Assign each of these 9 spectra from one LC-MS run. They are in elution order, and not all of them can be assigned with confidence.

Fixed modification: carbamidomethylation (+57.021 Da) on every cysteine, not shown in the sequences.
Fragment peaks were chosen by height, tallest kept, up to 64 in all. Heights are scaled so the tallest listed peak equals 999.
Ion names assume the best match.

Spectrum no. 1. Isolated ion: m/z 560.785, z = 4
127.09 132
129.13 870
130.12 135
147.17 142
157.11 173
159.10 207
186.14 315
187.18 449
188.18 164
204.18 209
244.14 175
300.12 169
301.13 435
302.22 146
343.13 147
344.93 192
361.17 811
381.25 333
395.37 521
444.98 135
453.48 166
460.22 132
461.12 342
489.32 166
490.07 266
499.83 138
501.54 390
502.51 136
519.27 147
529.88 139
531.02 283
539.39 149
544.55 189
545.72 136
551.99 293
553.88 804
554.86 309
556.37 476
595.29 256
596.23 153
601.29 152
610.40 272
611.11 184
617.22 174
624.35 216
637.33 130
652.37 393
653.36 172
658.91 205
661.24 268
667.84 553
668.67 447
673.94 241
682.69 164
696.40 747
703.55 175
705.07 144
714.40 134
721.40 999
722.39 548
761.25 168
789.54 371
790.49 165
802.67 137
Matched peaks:
  129.13 a1 or y1-18
  147.17 y1
  186.14 y2-18
  204.18 y2
  361.17 y7^2+
  395.37 b7^2+
  489.32 b9^2+
  519.27 y5-18
  553.88 b10^2+
  556.37 precursor-18^4+
  595.29 b5
  610.40 b11^2+
  624.35 y6
  652.37 b6
  653.36 b6 iso1
  661.24 y13^2+
  667.84 b12^2+
  696.40 b13^2+
  721.40 y7
  722.39 y7 iso1
  789.54 b7
  790.49 b7 iso1
Peptide candidates:
1) RPVIEGHMGELN[Deamidated]GKPSTMTGK	0.95
Elemental formula: C94H158N28O31S2 | Share of listed intensity explained: 52% | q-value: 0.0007

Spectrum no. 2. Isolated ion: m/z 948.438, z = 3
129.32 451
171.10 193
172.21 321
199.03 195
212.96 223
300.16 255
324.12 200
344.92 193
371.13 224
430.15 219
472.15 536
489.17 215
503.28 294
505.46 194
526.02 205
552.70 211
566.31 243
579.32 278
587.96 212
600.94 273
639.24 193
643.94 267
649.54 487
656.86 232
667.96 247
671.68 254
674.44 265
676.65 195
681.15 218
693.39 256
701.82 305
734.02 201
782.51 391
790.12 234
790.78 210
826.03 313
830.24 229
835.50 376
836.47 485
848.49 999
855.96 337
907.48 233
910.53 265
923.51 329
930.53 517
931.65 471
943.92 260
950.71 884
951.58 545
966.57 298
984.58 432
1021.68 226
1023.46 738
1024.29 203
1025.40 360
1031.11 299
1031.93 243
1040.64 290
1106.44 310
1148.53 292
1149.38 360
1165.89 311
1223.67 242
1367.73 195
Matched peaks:
  129.32 y1-18
  579.32 b7-18
  649.54 y7
  676.65 y14^2+
  681.15 b16^2+
  693.39 b9-18
  782.51 b10
  835.50 y9
  910.53 b20^2+
  950.71 b12
  951.58 b12 iso1
  966.57 y10
  1023.46 y11
  1024.29 y11 iso1
  1031.11 y21^2+ or b23-18^2+
  1223.67 y13
Peptide candidates:
1) GKPDGAAGGAPAPTPDMQAEGMADTSAATAK with an M+1 precursor	0.90
Elemental formula: C116H188N34O45S2 | Share of listed intensity explained: 30%

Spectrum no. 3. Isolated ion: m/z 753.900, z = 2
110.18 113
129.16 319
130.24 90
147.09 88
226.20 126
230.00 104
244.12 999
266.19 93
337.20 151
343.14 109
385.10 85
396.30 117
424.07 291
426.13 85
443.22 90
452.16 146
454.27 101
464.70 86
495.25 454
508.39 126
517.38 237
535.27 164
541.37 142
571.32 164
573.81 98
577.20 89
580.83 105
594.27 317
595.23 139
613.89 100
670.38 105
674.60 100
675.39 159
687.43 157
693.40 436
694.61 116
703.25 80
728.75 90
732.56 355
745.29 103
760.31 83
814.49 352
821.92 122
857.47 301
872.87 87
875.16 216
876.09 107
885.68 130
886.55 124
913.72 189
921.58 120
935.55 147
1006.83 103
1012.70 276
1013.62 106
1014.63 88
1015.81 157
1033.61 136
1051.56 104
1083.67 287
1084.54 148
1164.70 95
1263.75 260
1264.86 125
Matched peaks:
  110.18 imm. H
  129.16 y1-18
  147.09 y1
  226.20 y2-18
  230.00 b2
  244.12 y2
  343.14 y3
  424.07 b4
  495.25 b5
  594.27 b6
  595.23 b6 iso1
  675.39 b7-18
  693.40 b7
  814.49 y8
  1012.70 y10
  1013.62 y10 iso1
  1051.56 b11
  1083.67 y11
  1084.54 y11 iso1
  1164.70 b12
  1263.75 b13
  1264.86 b13 iso1
Peptide candidates:
1) [Carbamyl]-DAGHAVVPSSSLVPK	0.85
2) none of these	0.15
Elemental formula: C65H107N19O22 | Share of listed intensity explained: 50% | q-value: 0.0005

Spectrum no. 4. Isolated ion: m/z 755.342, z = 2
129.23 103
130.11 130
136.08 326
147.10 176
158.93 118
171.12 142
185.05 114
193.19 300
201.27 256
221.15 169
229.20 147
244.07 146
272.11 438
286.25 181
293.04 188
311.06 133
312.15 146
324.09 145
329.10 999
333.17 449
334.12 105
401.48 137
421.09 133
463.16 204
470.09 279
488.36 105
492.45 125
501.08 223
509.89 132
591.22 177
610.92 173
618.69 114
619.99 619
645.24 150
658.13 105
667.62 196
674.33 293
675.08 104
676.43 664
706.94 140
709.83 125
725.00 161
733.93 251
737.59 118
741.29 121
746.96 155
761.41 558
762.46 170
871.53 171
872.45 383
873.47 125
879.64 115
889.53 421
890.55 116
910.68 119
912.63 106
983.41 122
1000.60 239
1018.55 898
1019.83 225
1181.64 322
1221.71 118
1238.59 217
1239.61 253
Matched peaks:
  130.11 y1-17
  136.08 imm. Y
  147.10 y1
  244.07 a2
  272.11 b2
  311.06 b3-18
  329.10 b3
  333.17 y2
  509.89 y8^2+
  619.99 y10^2+
  674.33 y5
  676.43 y11^2+
  761.41 y6
  762.46 y6 iso1
  872.45 y7-17
  873.47 y7-17 iso1
  889.53 y7
  890.55 y7 iso1
  1018.55 y8
  1181.64 y9
  1238.59 y10
Peptide candidates:
1) [Carbamyl]-DIGYEQSGFHWK	0.90
Elemental formula: C69H92N18O21 | Share of listed intensity explained: 53% | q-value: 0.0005

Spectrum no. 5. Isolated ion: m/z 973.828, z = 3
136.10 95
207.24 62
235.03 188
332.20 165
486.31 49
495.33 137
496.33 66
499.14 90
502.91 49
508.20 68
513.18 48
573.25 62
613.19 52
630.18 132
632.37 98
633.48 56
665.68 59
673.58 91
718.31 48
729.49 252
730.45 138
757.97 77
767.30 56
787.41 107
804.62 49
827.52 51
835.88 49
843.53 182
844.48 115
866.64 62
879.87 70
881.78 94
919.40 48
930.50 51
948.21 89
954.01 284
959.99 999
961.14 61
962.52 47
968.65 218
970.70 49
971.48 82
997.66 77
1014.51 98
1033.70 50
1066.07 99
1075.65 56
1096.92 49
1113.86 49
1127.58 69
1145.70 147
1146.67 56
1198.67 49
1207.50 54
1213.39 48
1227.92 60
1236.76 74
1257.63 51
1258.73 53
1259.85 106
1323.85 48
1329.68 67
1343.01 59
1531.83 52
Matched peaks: no assignments
Peptide candidates: not identified

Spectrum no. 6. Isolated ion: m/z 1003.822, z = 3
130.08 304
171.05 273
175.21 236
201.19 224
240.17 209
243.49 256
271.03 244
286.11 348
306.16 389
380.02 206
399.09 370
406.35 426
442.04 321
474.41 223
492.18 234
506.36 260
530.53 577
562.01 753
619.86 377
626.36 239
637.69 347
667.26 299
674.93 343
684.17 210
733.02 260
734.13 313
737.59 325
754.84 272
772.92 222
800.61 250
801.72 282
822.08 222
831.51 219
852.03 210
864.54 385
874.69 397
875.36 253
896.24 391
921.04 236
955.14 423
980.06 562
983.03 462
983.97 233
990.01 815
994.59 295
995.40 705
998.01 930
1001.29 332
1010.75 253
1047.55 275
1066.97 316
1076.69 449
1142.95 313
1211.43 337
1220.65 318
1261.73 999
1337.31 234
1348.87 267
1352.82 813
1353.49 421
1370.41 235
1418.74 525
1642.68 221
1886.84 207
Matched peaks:
  175.21 y1
  286.11 b5^2+
  306.16 y2
  399.09 b3
  562.01 y9^2+
  684.17 y11^2+
  822.08 b18^2+
  1076.69 y20^2+
  1370.41 y27^2+
  1642.68 b18
  1886.84 b20
Peptide candidates:
1) IREATSAGAATIGASGLDEDMEAIRSEMR with an M+1 precursor	0.90
Elemental formula: C121H206N38O47S2 | Share of listed intensity explained: 16% | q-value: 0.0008

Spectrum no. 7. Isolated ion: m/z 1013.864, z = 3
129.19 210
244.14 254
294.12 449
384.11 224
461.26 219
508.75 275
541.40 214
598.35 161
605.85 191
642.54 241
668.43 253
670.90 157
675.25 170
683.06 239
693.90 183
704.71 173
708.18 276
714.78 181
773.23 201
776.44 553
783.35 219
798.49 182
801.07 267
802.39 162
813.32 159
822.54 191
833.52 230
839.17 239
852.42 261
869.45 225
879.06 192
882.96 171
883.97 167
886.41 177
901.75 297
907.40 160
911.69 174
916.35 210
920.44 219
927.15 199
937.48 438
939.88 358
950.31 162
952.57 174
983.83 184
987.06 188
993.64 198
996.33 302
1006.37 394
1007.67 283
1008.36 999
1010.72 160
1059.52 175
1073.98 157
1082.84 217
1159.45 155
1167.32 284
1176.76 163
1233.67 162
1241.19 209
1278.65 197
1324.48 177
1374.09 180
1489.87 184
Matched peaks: no assignments
Peptide candidates: no peptide assigned

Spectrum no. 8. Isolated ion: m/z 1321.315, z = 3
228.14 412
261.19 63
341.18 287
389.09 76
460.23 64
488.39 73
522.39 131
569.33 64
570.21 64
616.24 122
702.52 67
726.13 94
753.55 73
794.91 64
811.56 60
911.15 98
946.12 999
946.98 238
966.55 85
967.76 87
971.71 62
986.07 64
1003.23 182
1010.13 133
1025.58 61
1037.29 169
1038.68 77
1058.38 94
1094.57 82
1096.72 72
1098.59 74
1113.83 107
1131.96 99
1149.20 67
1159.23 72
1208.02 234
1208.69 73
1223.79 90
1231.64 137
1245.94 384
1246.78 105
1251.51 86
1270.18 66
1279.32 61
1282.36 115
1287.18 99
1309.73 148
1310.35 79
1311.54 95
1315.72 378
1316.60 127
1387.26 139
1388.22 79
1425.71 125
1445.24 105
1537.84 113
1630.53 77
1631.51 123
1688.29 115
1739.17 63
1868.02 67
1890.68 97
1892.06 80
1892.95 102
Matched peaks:
  228.14 b2
  341.18 b3
  460.23 a4
  488.39 b4
  522.39 y4
  569.33 b5-18
  616.24 y11^2+
  702.52 b6
  946.12 y18^2+
  966.55 y8
  1037.29 y9
  1094.57 y10
  1231.64 y11
  1287.18 y24^2+
  1630.53 y31^2+
  1688.29 y32^2+
  1890.68 y18
Peptide candidates:
1) VQLFVDADDADAKQLAEQIPSTTSADHGAPFAEIFSR with an M+1 precursor	0.50
2) VQLFVDADDADAKQLAEQ[Deamidated]IPSTTSADHGAPFAEIFSR	0.25
3) VQLFVDADDADAKQ[Deamidated]LAEQIPSTTSADHGAPFAEIFSR	0.10
4) none of these	0.15

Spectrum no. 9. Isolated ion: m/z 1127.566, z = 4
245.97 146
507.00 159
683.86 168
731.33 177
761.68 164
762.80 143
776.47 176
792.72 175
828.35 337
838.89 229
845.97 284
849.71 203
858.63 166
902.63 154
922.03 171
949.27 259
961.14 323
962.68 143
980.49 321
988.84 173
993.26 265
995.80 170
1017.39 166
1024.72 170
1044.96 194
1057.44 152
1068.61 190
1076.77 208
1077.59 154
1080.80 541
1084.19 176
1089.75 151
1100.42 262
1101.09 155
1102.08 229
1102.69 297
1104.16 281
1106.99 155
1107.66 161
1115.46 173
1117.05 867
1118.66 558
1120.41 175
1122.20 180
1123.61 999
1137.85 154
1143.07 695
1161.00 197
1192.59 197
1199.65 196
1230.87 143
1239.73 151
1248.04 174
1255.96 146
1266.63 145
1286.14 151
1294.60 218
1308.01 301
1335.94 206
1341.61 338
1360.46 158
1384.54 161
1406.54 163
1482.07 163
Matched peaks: no assignments
Peptide candidates: not identified

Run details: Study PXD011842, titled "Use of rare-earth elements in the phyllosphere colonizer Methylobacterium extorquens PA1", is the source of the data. Taxonomy: Methylorubrum extorquens PA1. Experimental condition: strain: PA1; material: bacterial cells. The digestion used trypsin. How were the spectra acquired? On Orbitrap Fusion, using HCD. Fragment masses are of low resolution, good to about 0.5 m/z.